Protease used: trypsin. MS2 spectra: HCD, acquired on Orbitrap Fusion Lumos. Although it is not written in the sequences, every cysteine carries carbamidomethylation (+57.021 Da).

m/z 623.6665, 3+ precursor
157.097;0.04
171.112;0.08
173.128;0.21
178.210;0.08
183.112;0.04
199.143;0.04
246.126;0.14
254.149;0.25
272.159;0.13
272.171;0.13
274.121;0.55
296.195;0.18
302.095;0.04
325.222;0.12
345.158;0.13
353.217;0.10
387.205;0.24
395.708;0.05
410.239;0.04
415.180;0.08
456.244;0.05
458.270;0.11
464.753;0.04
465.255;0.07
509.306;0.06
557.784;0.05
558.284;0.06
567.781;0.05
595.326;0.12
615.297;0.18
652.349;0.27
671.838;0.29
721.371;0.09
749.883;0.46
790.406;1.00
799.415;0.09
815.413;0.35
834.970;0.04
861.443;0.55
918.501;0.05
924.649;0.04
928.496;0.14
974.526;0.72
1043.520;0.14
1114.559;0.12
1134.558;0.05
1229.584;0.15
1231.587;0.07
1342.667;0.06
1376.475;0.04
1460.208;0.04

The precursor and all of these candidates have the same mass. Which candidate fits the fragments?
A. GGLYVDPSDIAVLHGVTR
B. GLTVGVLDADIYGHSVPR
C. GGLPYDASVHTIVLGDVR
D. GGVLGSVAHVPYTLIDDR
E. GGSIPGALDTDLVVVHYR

Answer: B

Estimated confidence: 0.99
Ion assignments: b16-H2O++ at 790.41 | b15++ at 749.88 | y7+ at 815.41 | y12++ at 671.84 | y6+ at 652.35 | b3-H2O+ at 254.15 | y11++ at 615.30 | y11+ at 1229.58 | y8+ at 928.50 | y9+ at 1043.52 | y2+ at 272.17 | b3+ at 272.16 | y5+ at 595.33 | y10+ at 1114.56 | y4+ at 458.27 | b4-H2O+ at 353.22 | b16++ at 799.42 | y13++ at 721.37 | internal-LDAD at 415.18 | b2+ at 171.11 | b6-H2O+ at 509.31 | y10++ iso1 at 558.28 | y12+ at 1342.67 | y10++ at 557.78 | y8++ at 464.75 | b5-H2O+ at 410.24 | internal-DAD at 302.10 | internal-VG at 157.10
Probable co-eluting peptide: LCLAPNGDLFK, charge 2, m/z 624.33; its peaks: b2+ at 274.12 | b3+ at 387.21 | y8+ at 861.44 | y9+ at 974.53 | y10+ at 1134.56